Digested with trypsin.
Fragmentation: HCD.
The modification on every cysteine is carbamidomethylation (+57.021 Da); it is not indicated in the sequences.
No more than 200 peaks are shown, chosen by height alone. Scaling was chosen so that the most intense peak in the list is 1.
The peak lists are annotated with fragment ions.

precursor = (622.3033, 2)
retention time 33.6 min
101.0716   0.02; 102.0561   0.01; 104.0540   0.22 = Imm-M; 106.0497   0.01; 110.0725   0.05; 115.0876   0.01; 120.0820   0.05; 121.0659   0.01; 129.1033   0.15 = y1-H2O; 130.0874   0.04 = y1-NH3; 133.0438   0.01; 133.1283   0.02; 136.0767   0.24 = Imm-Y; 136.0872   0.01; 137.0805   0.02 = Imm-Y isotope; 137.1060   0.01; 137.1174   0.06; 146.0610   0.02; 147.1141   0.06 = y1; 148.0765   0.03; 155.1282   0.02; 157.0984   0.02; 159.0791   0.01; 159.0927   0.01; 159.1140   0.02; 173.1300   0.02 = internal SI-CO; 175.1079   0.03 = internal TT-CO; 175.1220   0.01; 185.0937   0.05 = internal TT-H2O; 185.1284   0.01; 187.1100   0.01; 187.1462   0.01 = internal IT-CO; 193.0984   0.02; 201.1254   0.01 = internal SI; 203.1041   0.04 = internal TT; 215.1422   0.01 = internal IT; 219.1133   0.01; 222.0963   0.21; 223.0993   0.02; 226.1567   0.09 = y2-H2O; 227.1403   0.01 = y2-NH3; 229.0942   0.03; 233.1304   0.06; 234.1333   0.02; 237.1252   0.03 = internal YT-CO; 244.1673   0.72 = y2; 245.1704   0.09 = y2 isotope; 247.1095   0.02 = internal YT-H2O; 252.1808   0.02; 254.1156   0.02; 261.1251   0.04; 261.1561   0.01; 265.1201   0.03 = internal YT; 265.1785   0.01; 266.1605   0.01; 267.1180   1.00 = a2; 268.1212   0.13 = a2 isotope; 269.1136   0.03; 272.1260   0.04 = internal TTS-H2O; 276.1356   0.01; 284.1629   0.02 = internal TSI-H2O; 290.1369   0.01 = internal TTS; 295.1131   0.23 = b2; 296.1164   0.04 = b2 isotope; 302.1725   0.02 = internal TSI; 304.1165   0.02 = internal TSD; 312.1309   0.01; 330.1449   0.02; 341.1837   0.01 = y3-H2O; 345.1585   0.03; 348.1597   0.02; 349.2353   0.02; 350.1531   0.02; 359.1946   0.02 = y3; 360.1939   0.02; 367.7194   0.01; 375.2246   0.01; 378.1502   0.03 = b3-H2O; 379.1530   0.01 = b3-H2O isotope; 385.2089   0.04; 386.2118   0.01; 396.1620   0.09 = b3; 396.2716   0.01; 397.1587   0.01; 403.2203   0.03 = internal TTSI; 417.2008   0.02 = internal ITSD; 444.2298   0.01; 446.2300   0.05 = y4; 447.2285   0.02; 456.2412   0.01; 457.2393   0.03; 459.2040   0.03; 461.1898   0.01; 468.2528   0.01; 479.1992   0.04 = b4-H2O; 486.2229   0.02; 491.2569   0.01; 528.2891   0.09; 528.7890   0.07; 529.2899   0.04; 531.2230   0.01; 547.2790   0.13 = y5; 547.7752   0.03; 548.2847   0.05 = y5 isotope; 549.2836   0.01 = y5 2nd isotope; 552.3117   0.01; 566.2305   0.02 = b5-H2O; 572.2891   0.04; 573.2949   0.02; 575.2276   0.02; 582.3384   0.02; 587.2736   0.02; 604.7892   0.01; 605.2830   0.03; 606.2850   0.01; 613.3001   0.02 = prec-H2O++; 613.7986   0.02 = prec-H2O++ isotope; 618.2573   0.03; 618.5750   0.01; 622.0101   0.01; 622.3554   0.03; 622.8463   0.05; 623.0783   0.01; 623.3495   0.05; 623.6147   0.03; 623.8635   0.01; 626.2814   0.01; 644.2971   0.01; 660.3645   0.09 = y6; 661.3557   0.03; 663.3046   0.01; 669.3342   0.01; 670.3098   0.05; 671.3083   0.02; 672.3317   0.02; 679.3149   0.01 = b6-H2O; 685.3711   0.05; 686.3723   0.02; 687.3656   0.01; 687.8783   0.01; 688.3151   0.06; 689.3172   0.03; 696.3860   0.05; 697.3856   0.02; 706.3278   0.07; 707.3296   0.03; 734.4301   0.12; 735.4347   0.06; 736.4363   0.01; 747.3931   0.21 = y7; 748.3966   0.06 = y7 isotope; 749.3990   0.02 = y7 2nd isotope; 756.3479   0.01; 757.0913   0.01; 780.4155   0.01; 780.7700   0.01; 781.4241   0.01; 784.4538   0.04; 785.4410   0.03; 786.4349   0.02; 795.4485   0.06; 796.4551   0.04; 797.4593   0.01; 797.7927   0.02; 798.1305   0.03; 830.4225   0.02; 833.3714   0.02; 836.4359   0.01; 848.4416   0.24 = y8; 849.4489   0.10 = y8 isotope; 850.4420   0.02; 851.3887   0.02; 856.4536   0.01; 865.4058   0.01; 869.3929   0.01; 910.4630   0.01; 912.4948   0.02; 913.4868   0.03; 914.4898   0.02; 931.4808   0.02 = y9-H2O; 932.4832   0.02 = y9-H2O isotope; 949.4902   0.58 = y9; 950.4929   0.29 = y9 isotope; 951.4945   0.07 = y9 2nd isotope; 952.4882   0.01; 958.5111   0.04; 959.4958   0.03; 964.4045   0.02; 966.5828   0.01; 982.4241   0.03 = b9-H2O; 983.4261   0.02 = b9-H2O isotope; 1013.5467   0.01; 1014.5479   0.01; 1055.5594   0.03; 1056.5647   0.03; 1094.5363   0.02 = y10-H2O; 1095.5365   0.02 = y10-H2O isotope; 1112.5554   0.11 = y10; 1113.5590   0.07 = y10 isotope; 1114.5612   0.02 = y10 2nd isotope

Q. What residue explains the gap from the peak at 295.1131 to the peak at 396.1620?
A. The step is 101.0489; threonine (T) has residue mass 101.0477 and matches it.

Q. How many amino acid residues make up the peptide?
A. Residue count: 11.

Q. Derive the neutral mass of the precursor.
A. Evaluating 2 × (m/z − 1.00728) gives 1242.592 Da.

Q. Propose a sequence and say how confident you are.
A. MYTTSITSDPK
How sure: confident, 99%
Alternative assignments: none found

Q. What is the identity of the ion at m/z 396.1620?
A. m/z 396.1620 is assigned as b3, that is, the first 3 residues (MYT), charge 1+.

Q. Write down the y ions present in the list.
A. y1, y2, y3, y4, y5, y6, y7, y8, y9 and y10.

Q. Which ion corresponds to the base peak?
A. The peak at m/z 267.1180 is the ion a2, which here means the first 2 residues (MY), charge 1+, minus CO.